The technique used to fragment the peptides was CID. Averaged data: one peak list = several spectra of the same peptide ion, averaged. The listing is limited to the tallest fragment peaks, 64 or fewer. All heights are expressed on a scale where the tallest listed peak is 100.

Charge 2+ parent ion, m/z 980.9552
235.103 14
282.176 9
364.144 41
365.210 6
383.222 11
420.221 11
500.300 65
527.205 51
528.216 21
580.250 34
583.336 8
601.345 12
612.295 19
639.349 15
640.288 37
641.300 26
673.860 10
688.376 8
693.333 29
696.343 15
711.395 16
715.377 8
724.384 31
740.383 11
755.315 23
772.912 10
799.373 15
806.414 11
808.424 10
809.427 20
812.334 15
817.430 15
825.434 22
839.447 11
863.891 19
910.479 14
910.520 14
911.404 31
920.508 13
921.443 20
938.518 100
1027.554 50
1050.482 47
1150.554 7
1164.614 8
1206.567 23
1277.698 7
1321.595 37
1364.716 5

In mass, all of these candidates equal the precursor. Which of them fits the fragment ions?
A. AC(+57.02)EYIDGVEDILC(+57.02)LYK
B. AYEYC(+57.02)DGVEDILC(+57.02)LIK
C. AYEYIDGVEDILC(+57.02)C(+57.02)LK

The answer is C. Count the b and y ions that match: 1 for A, 5 for B and 17 for C.

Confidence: 99%
Assigned peaks: 527.205 is b(4), 1050.482 is y(8), 364.144 is b(3), 1321.595 is y(11), 640.288 is b(5), 580.250 is y(4), 911.404 is b(8), 693.333 is y(5), 641.300 is b(5) iso1, 755.315 is b(6), 1206.567 is y(10), 528.216 is b(4) iso1, 921.443 is y(7), 612.295 is a(5), 863.891 is y(14)++, 799.373 is y(13)++, 812.334 is b(7), 235.103 is b(2), 420.221 is y(3), 806.414 is y(6)